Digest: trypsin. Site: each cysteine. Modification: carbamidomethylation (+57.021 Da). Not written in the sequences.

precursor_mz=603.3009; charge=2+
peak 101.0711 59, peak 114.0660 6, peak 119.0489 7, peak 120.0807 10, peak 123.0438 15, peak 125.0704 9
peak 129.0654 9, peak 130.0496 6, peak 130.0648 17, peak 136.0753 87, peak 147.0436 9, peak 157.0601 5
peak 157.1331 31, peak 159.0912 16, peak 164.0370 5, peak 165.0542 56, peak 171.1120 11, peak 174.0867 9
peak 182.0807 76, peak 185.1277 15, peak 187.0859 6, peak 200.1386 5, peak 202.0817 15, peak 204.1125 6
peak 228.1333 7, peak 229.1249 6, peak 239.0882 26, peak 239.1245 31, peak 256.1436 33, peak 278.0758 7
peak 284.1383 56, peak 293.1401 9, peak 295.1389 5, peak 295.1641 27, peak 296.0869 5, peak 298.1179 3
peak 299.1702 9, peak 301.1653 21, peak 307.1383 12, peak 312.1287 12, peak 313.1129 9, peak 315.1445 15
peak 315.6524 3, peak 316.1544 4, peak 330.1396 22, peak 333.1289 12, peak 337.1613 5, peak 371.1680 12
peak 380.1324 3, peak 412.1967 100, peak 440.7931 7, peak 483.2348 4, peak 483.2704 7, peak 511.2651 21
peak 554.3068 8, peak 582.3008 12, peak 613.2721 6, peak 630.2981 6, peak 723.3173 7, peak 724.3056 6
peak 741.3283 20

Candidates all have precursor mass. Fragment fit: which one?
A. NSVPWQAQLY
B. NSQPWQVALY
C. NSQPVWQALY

Final answer: B, NSQPWQVALY. Tally of matched b and y ions: 3 for A, 6 for B and 4 for C.

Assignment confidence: high
Ion assignments: 412.1967 internal QPW | 136.0753 Y immonium | 182.0807 y1 | 101.0711 Q immonium | 295.1641 y2 | 330.1396 b3 | 511.2651 internal PWQV | 741.3283 b6 | 159.0912 W immonium | 202.0817 b2 | 582.3008 internal PWQVA | 312.1287 b3-H2O | 299.1702 internal QVA | 313.1129 b3-NH3 | 174.0867 a2 | 723.3173 b6-H2O | 724.3056 b6-NH3 | 613.2721 b5